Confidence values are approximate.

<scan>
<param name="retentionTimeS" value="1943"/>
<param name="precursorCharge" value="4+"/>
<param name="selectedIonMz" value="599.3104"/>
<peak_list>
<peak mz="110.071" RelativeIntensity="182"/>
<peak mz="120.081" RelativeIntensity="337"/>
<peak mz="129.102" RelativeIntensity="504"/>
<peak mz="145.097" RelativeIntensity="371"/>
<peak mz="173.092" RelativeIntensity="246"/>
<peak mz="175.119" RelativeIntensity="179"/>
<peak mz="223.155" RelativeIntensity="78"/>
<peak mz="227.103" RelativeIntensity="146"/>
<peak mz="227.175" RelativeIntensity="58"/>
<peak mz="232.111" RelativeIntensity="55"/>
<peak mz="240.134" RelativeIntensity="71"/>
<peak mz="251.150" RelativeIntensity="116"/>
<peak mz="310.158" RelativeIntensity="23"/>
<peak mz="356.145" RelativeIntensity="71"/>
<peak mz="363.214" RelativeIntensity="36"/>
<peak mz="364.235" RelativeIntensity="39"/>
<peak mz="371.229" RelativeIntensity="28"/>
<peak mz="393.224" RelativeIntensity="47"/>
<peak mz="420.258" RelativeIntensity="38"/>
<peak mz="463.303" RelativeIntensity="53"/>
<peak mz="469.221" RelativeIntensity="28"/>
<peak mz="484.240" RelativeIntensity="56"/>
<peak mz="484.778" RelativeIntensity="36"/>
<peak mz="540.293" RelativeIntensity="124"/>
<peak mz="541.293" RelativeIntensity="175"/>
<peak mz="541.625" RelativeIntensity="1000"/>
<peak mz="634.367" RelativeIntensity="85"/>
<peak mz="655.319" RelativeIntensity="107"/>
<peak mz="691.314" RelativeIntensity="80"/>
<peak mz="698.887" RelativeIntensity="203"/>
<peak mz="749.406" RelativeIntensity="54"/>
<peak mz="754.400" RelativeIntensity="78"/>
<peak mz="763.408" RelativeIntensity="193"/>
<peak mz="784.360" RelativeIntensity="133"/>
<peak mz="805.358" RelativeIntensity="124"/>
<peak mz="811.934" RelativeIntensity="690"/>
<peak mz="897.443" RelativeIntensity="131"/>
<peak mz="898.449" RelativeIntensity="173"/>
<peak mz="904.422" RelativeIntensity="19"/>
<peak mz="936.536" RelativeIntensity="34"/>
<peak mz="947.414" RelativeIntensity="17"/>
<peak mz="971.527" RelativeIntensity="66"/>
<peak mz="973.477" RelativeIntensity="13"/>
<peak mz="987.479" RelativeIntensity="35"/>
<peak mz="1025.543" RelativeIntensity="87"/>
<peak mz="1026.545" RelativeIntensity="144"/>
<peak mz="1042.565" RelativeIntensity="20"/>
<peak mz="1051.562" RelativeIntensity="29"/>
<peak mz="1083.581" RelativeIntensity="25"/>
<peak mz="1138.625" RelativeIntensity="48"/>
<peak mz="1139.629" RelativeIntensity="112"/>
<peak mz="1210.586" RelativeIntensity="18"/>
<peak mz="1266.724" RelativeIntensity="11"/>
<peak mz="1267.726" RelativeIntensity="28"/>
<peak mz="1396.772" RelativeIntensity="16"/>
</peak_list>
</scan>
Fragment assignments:
175.119 → y1
691.314 → y5
805.358 → y6
904.422 → y7
251.150 → b2
364.235 → b3
463.303 → b4
223.155 → a2
110.071 → Imm-H
Suggested sequence: HLIVLINKMDDPTVNWSNER
Probability: 90%
Also possible: -
PTMs: none
Formula: C105H168N30O32S
Explained intensity: 13%
Cleavages seen: 7 of 19
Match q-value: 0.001
From protein: Eukaryotic peptide chain release factor GTP-binding subunit ERF3A (GSPT1, P15170)
Protein positions: 214-233
Neutral mass: 2393.212 Da
Residues the ladder does not order: H1-L2, L5-T13, W16-E19

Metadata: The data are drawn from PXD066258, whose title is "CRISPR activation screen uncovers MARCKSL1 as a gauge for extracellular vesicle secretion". The sample is from Homo sapiens. Peptides were generated by digestion with trypsin. These are HCD spectra.